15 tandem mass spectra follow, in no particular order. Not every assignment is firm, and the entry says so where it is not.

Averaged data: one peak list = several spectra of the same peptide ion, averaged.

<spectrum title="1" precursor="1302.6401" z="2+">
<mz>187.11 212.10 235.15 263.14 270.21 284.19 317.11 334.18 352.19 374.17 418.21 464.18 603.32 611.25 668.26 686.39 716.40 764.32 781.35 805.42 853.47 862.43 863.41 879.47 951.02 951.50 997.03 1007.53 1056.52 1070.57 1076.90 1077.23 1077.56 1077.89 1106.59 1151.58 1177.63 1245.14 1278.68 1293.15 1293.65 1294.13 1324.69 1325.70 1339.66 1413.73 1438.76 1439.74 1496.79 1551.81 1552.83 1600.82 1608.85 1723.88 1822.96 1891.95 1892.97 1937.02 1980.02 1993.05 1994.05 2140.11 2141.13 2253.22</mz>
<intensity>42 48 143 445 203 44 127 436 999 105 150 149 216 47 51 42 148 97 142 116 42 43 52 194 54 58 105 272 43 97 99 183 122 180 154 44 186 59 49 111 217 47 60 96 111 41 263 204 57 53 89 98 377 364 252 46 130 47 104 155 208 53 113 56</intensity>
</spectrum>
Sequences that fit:
* N[Deamidated]SNFFGLVDGLN[Deamidated]FAVQYLGKNER (confidence 0.55)
* NSN[Deamidated]FFGLVDGLN[Deamidated]FAVQYLGKNER (confidence 0.25)
* N[Deamidated]SN[Deamidated]FFGLVDGLNFAVQYLGKNER (confidence 0.20)
Localization is not certain.
Species: Escherichia coli
Peak assignments (top candidate):
334.18  int(YLG)
1007.53  y8
1293.65  p-H2O(2+)
603.32  y5
1994.05  y18
1439.74  y12
879.47  y7
1177.63  y10
1106.59  y9
418.21  y3
464.18  b4
716.40  y6
781.35  b7
317.11  b3
805.42  y14(2+)
2141.13  y19
764.32  b7-NH3
1325.70  y11+i
1552.83  y13
1324.69  y11
1245.14  y22(2+)
863.41  b8-NH3
668.26  b6
611.25  b5
1294.13  p-NH3(2+)
1937.02  y17
862.43  b8-H2O

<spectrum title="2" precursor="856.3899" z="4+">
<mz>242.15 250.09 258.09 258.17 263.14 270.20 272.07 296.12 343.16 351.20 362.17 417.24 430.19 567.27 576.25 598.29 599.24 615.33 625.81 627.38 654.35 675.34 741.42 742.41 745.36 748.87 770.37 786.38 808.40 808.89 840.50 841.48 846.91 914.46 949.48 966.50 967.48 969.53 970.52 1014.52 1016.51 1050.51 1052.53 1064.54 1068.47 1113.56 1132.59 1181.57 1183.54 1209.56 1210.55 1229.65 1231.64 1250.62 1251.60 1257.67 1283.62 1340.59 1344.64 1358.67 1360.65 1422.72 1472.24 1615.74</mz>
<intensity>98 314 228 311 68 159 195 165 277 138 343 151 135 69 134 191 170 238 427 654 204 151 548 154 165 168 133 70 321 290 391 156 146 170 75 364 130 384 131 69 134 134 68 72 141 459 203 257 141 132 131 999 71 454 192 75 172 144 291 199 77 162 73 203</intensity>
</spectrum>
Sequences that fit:
* NDLSYAGNFLN[Deamidated]MMFSTPC[Carbamidomethyl]EPYEVNPILER (confidence 0.50)
* NDLSYAGN[Deamidated]FLNMMFSTPC[Carbamidomethyl]EPYEVNPILER (confidence 0.35)
Localization is not certain.
Species: Escherichia coli
Peak assignments (top candidate):
1229.65  y10
627.38  y5
741.42  y6
840.50  y7
969.53  y8
808.40  y13(2+)
808.89  y13(2+)+i
343.16  b3
615.33  y10(2+)
1615.74  y13
1132.59  y9
1358.67  y11
417.24  y3
430.19  b4
1210.55  b11
967.48  y16-NH3(2+)

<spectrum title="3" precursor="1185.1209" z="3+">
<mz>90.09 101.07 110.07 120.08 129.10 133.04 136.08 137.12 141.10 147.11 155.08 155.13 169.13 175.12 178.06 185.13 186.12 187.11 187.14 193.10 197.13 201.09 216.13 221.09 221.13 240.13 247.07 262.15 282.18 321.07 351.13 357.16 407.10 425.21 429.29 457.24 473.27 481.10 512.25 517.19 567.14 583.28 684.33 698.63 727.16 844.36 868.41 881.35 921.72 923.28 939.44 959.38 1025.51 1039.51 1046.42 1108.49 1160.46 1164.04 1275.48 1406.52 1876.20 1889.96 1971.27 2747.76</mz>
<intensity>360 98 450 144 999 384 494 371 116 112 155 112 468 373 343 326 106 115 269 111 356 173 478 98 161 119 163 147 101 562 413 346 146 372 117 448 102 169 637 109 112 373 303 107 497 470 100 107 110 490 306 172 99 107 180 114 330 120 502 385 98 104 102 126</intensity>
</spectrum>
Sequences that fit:
* M[Oxidation]SKC[Carbamidomethyl]SADETPVCCCMDVGTIMDNSDC[Carbamidomethyl]TASYSR (confidence 0.55)
* MSKC[Carbamidomethyl]SADETPVCCCM[Oxidation]DVGTIMDNSDC[Carbamidomethyl]TASYSR (confidence 0.35)
Localization is not certain.
Species: Escherichia coli
Peak assignments (top candidate):
512.25  y4
1275.48  y11
136.08  immonium Y
844.36  y7
1406.52  y12
133.04  immonium C(cam)
583.28  y5
175.12  y1
425.21  y3
1160.46  y10
684.33  y6
1046.42  y9
959.38  y8
262.15  y2

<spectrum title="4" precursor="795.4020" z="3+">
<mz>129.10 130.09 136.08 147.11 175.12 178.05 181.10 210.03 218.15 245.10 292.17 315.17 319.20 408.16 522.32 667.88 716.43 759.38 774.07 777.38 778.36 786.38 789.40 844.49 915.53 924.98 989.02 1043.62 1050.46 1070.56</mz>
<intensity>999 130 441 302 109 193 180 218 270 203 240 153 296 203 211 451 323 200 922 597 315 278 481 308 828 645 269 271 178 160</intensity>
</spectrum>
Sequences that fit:
* M[Oxidation]PYKGDNIN[Deamidated]GAYKAQGVQLTAK (confidence 0.95)
Modifications: oxidation on M1 and deamidation on N9; Chemical formula: C104H166N28O34S; Explained intensity: 80%; Cleavages seen: 11 of 21
Peak assignments:
129.10  y1-H2O
774.07  p-CH4SO(3+)
915.53  y9
924.98  y18(2+)
789.40  p-H2O(3+)
667.88  y13(2+)
136.08  immonium Y
716.43  y7
844.49  y8
147.11  y1
319.20  y3
1043.62  y10
218.15  y2
989.02  y19(2+)
292.17  int(YK)
522.32  y10(2+)
245.10  b2
408.16  b3
181.10  b2-CH4SO
1050.46  b9
1070.56  y20(2+)
130.09  y1-NH3

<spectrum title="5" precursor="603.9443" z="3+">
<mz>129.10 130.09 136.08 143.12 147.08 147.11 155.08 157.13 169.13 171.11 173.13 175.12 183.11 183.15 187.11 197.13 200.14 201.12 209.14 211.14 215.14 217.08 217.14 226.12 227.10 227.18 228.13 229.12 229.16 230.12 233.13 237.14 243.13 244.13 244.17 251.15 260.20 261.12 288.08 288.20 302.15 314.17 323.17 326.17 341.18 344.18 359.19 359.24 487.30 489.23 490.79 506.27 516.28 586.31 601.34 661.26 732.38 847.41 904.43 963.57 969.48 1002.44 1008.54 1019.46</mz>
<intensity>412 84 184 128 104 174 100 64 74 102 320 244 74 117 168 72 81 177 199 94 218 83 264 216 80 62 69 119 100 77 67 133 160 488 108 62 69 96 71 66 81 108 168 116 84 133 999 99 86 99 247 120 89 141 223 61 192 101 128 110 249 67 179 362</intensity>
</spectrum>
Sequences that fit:
* NGYNSAALN[Deamidated]GDMNQALR (confidence 0.98)
Modifications: deamidation on N9; Chemical formula: C73H116N24O28S; Explained intensity: 18%; Cleavages seen: 9 of 16; Species: Escherichia coli
Peak assignments:
1019.46  y9
175.12  y1
601.34  y5
732.38  y6
136.08  immonium Y
904.43  y8
847.41  y7
359.24  y3
487.30  y4
1002.44  y9-NH3
288.20  y2
661.26  b7-NH3

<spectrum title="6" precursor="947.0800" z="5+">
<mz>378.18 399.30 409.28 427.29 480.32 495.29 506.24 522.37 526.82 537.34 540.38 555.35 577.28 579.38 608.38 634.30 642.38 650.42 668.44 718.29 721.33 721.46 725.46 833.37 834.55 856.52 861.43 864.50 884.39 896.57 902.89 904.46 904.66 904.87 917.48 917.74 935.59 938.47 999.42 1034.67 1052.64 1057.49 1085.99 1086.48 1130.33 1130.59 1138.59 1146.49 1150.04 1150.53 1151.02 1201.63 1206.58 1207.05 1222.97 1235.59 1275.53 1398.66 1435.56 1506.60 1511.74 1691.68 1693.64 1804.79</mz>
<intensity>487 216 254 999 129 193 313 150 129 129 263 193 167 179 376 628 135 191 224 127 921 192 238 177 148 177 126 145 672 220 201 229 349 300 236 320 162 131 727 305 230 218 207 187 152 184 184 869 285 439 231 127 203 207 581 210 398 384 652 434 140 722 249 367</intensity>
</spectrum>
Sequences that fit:
* N[Deamidated]VPYSTDSTVPSASASELIDHALQM[Oxidation]NKFEVEKDTIGDIIILPR (confidence 0.30)
* NVPYSTDSTVPSASASELIDHALQM[Oxidation]N[Deamidated]KFEVEKDTIGDIIILPR (confidence 0.30)
Localization is not certain.
Peak assignments (top candidate):
1222.97  y33(3+)
896.57  y8
480.32  y4-H2O

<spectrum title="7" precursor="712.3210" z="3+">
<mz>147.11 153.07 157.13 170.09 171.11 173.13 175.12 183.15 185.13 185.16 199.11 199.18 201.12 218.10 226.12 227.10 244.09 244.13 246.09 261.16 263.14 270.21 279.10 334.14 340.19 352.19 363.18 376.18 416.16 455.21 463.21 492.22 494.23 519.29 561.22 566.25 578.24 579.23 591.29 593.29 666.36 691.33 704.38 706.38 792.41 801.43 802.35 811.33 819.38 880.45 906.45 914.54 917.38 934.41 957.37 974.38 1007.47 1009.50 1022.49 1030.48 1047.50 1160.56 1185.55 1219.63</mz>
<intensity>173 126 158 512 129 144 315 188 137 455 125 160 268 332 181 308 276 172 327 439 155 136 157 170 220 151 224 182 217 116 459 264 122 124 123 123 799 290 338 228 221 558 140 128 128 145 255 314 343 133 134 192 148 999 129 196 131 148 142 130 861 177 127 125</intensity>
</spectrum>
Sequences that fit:
* N[Deamidated]MSTYVDYIIN[Deamidated]QIDSDNK (confidence 0.99)
Modifications: deamidation on N1 and deamidation on N11; Chemical formula: C91H139N21O36S; Explained intensity: 37%; Cleavages seen: 9 of 17; Species: Escherichia coli
Peak assignments:
934.41  y8
1047.50  y9
578.24  y5
691.33  y6
463.21  y4
261.16  y2
819.38  y7
579.23  y5+i
376.18  y3
147.11  y1
244.13  y2-NH3
917.38  y8-NH3
957.37  b8-H2O
561.22  y5-NH3

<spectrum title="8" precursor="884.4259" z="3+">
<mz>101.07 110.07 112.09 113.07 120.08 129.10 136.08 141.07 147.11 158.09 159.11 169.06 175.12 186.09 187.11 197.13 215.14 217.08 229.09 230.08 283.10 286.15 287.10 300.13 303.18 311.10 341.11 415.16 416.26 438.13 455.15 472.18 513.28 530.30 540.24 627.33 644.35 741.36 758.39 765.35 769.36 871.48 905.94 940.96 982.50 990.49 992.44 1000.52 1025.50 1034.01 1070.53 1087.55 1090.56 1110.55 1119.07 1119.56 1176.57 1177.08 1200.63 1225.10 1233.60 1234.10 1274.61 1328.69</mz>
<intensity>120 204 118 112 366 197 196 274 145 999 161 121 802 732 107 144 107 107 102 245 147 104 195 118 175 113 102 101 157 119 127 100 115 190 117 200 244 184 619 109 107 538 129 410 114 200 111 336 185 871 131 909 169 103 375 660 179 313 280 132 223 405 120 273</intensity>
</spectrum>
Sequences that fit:
* NANDGISVAQTTEGALSEINNNLQR with a sodium ion in place of a proton (+21.982 Da) (unlocalised) (confidence 0.99)
Species: Escherichia coli
Peak assignments:
158.09  a2
1087.55  y9
1034.01  y19(2+)
175.12  y1
186.09  b2
1119.56  y21(2+)+i
758.39  y6
871.48  y7
940.96  y17(2+)
1234.10  y23(2+)+i
1119.07  y21(2+)
1000.52  y8
1177.08  y22(2+)+i
1200.63  y10
1328.69  y12
230.08  int(ND)
644.35  y5
1233.60  y23(2+)
627.33  y5-NH3
990.49  y18(2+)
287.10  int(NDG)
530.30  y4
1025.50  y19-NH3(2+)
741.36  y6-NH3
1176.57  y22(2+)
303.18  y2
159.11  int(SV-CO)
416.26  y3
283.10  b3-NH3
455.15  b5-NH3
169.06  b2-NH3
101.07  immonium Q
112.09  immonium R-NH3
300.13  b3
513.28  y4-NH3
982.50  y8-H2O
217.08  int(SE)
187.11  int(SV)
286.15  y2-NH3
1110.55  y21-NH3(2+)
229.09  int(NN)
415.16  b4
472.18  b5

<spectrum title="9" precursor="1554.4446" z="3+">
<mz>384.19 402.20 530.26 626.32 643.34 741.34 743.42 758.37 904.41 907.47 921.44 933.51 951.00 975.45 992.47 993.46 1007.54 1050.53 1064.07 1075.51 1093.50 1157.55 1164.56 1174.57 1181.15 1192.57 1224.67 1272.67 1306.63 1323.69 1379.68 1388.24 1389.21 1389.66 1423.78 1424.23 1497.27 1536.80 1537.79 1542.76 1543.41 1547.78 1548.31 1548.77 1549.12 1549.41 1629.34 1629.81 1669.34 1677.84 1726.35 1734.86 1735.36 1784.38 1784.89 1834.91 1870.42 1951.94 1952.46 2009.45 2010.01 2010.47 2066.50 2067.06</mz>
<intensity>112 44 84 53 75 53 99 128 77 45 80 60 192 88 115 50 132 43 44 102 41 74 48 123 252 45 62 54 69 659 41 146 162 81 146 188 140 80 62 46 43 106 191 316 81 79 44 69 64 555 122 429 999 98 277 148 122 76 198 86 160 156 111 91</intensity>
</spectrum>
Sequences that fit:
* NSSLQLDYATVN[Deamidated]PYTFAEPTSPHIISAQEGRPIESLVMSAGLR (confidence 0.99)
Modifications: deamidation on N12; Chemical formula: C205H322N54O68S; Explained intensity: 78%; Cleavages seen: 24 of 42; Species: Escherichia coli
Peak assignments:
1735.36  y32(2+)
1323.69  y25(2+)
1677.84  y31(2+)
1734.86  b32-H2O(2+)
1548.77  p-NH3(3+)
1784.89  y33(2+)
1181.15  y22(2+)
1952.46  y36(2+)
951.00  y18(2+)
2010.01  y37(2+)
1388.24  y26(2+)
1423.78  y27(2+)
1497.27  y28(2+)
1007.54  y19(2+)
758.37  b7
1174.57  b11-H2O
1726.35  y32-H2O(2+)
992.47  b9
384.19  b4-H2O
2066.50  y38(2+)
1547.78  y29(2+)
1075.51  b10-H2O
743.42  y14(2+)
975.45  b9-NH3
530.26  b5
1549.12  p-NH3(3+)+i
921.44  b8
904.41  b8-NH3
643.34  b6
1629.81  y30(2+)+i
1669.34  y31-NH3(2+)
1224.67  y23(2+)
933.51  y9
1272.67  y12
626.32  b6-NH3
741.34  b7-NH3
993.46  b9+i
1192.57  b11
907.47  y17(2+)
1064.07  y20(2+)
1629.34  y30(2+)
402.20  b4
1093.50  b10
1379.68  y26-NH3(2+)

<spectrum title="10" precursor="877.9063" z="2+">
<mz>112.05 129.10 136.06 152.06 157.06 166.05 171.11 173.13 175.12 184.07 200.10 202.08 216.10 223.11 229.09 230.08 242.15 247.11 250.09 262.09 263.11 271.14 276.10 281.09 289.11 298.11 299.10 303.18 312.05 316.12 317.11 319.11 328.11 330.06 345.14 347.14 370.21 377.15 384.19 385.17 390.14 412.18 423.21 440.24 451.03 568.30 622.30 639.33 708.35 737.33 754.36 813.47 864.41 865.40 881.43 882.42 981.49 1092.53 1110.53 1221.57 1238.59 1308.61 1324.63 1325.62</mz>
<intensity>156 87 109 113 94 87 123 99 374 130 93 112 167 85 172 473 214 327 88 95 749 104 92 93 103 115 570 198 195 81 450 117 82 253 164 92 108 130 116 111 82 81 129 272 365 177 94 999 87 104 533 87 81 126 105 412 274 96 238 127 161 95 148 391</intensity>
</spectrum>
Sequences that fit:
* NN[Deamidated]SLSQEVQN[Deamidated]AQHQR (confidence 0.50)
* N[Deamidated]NSLSQEVQN[Deamidated]AQHQR (confidence 0.45)
Localization is not certain.
Species: Escherichia coli
Peak assignments (top candidate):
639.33  y5
299.10  b3-H2O
754.36  y6
230.08  b2
317.11  b3
882.42  y7
1325.62  y11
175.12  y1
981.49  y8
440.24  y3
1110.53  y9
303.18  y2
568.30  y4
216.10  int(SQ)
345.14  int(SQE)
1238.59  y10
423.21  y3-NH3
1221.57  y10-NH3
865.40  y7-NH3
202.08  a2
737.33  y6-NH3
289.11  a3
1092.53  y9-H2O
1308.61  y11-NH3
622.30  y5-NH3
200.10  int(AQ)
412.18  b4-H2O

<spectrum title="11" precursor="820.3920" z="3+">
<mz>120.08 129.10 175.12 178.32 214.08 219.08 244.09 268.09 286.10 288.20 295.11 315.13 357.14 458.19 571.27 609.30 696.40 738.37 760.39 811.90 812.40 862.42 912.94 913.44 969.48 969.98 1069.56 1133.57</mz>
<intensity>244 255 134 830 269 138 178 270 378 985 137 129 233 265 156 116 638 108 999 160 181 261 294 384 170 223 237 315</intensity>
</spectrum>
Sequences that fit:
* N[Deamidated]STAM[Oxidation]LTTFNEVNMKPIM[Oxidation]DLR (confidence 0.90)
Modifications: deamidation on N1, oxidation on M5 and oxidation on M18; Chemical formula: C103H171N27O36S3; Explained intensity: 77%; Cleavages seen: 9 of 20; Species: Escherichia coli
Peak assignments:
760.39  y6
288.20  y2
696.40  y6-CH4SO
913.44  y15(2+)+i
286.10  b3-H2O
1133.57  y9
912.94  y15(2+)
458.19  b5-CH4SO
862.42  y14(2+)
120.08  immonium F
1069.56  y9-CH4SO
357.14  b4-H2O
969.98  y16(2+)+i
812.40  y13(2+)+i
244.09  int(NE)
969.48  y16(2+)
811.90  y13(2+)
571.27  b6-CH4SO
219.08  int(AM[Oxidation])
175.12  y1
738.37  y12(2+)

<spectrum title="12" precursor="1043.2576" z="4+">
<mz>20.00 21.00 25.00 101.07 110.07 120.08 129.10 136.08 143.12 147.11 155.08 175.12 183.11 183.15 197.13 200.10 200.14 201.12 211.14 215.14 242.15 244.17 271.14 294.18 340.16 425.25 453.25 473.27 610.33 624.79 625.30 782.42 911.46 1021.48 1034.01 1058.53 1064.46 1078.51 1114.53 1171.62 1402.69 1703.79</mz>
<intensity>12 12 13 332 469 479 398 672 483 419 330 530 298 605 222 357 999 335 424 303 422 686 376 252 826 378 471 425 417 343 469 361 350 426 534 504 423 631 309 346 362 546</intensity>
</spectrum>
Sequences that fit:
* NLN[Deamidated]GDYISDALAAQVGGIGIAPGANIGDEC[Carbamidomethyl]ALFEATHGTAPK (confidence 0.70)
* N[Deamidated]LNGDYISDALAAQVGGIGIAPGANIGDEC[Carbamidomethyl]ALFEATHGTAPK (confidence 0.15)
Localization is not certain.
Species: Escherichia coli
Peak assignments (top candidate):
200.14  a2
340.16  int(PGAN)
244.17  y2
136.08  immonium Y
1078.51  y21(2+)
1703.79  y16
1058.53  y10
120.08  immonium F
453.25  int(PGANI)
110.07  immonium H
1021.48  y20-NH3(2+)
473.27  y5
1064.46  b10
242.15  int(GIA)
147.11  y1
610.33  y6
129.10  y1-H2O
271.14  int(AAQ)
1402.69  y13
782.42  y8
200.10  int(AQ)
911.46  y9
1171.62  y11
201.12  int(IS)
101.07  immonium Q
155.08  int(PG)
183.11  int(IS-H2O)

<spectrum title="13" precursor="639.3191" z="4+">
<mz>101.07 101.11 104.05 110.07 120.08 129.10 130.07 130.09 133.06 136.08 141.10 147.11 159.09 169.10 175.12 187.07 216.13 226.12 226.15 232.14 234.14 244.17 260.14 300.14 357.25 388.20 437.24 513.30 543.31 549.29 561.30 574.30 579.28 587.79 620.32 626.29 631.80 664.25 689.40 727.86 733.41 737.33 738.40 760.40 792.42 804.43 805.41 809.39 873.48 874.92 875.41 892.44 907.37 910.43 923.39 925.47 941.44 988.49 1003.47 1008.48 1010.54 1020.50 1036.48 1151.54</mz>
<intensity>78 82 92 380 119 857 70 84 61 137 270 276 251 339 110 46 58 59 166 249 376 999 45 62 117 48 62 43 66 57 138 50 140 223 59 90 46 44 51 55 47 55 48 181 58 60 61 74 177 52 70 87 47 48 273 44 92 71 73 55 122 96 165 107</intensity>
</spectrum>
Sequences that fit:
* N[Deamidated]QRPELWHNYNGQINKGESIR (confidence 0.40)
* NQRPELWHNYNGQIN[Deamidated]KGESIR (confidence 0.30)
* NQRPELWHNYN[Deamidated]GQINKGESIR (confidence 0.15)
Localization is not certain.
Species: Escherichia coli
Peak assignments (top candidate):
110.07  immonium H
159.09  immonium W
561.30  y5
136.08  immonium Y
175.12  y1
1020.50  y17-H2O(2+)
626.29  b5
101.11  immonium K
101.07  immonium Q
988.49  b16-H2O(2+)
689.40  y6
925.47  b7

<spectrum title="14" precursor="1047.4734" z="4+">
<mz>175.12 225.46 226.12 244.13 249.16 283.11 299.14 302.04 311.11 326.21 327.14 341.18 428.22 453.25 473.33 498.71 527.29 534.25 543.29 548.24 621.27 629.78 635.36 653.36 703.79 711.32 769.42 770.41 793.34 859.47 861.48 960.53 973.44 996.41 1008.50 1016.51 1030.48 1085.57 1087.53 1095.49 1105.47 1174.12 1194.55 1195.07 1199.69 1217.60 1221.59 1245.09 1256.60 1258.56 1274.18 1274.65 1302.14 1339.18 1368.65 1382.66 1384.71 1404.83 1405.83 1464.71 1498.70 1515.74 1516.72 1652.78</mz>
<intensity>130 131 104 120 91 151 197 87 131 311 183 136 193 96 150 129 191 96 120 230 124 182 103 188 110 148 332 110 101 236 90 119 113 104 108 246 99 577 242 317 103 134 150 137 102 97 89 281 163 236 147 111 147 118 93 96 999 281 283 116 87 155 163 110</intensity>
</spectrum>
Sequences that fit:
* M[Oxidation]YGEKQENVYYYITTLN[Deamidated]EN[Deamidated]YHMPAMPEGAEEGIRK (confidence 0.90)
Modifications: oxidation on M1, deamidation on N17 and deamidation on N19; Chemical formula: C184H272N44O62S3; Explained intensity: 48%; Cleavages seen: 14 of 34; Species: Escherichia coli
Peak assignments:
1384.71  y13
1085.57  y10
1095.49  b9
859.47  y8
1258.56  b10
548.24  b9(2+)
299.14  int(YY-CO)
327.14  int(YY)
629.78  b10(2+)
1516.72  y14+i
1515.74  y14
283.11  a2
1194.55  b10-CH4SO
473.33  y4
711.32  b11(2+)
1302.14  y23(2+)
1195.07  y21(2+)
311.11  b2
498.71  b8(2+)
621.27  b10-NH3(2+)
543.29  y10(2+)
1652.78  y15
996.41  b8
1030.48  y18(2+)
1498.70  y14-NH3

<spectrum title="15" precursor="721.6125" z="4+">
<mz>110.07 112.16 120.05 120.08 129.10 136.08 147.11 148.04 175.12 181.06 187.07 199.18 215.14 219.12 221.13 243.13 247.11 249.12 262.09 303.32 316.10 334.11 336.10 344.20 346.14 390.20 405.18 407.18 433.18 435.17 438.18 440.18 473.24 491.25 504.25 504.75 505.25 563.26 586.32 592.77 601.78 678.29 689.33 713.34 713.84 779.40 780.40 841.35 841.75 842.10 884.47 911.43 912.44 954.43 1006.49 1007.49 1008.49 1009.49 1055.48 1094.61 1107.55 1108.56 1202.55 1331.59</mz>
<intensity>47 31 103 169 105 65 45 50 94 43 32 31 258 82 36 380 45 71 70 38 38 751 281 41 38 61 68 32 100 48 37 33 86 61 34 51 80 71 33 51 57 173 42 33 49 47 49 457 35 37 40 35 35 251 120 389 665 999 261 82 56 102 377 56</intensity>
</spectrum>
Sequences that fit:
* NM[Oxidation]VVDTHDINDFIMKPLPNHLFTR (confidence 0.75)
* NMVVDTHDINDFIM[Oxidation]KPLPNHLFTR (confidence 0.15)
Localization is not certain.
Peak assignments (top candidate):
120.08  immonium F
175.12  y1
1094.61  y9
262.09  b2
110.07  immonium H
884.47  y7
407.18  b7(2+)

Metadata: The material is from Escherichia coli. The method of fragmentation was HCD.